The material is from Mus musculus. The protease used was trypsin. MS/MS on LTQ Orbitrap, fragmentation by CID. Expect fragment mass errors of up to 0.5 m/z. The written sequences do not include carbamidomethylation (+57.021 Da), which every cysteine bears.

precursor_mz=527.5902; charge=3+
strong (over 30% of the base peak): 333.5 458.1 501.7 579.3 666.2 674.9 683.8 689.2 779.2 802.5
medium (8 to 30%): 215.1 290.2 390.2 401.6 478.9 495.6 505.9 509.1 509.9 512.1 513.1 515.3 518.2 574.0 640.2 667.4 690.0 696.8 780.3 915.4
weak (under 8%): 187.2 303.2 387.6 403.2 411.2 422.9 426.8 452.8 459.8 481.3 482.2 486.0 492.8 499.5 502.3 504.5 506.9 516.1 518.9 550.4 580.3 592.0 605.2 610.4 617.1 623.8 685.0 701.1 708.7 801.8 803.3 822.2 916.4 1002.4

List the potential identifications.
TLDFDPLLSPAS[Phospho]PK, probability 99%

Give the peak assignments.
187.2 a(2), 215.1 b(2), 290.2 y(5)^2, 333.5 y(6)^2, 390.2 y(7)^2, 401.6 b(7)^2, 411.2 y(3), 458.1 b(8)^2, 481.3 y(5)-98, 501.7 b(9)^2, 550.4 b(10)^2, 579.3 y(5), 580.3 y(5)+i, 592.0 b(5), 666.2 y(6), 667.4 y(6)+i, 683.8 y(12)^2, 689.2 b(6), 779.2 y(7), 780.3 y(7)+i, 802.5 b(7), 803.3 b(7)+i, 915.4 b(8), 916.4 b(8)+i, 1002.4 b(9)

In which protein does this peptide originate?
Akirin-2 (Akirin2, B1AXD8), residues 10 to 23.

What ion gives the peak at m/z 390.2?
m/z 390.2 is due to y(7)^2, that is, the last 7 residues (LSPASPK), charge 2+.

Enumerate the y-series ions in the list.
y3, y5, y6, y7 and y12.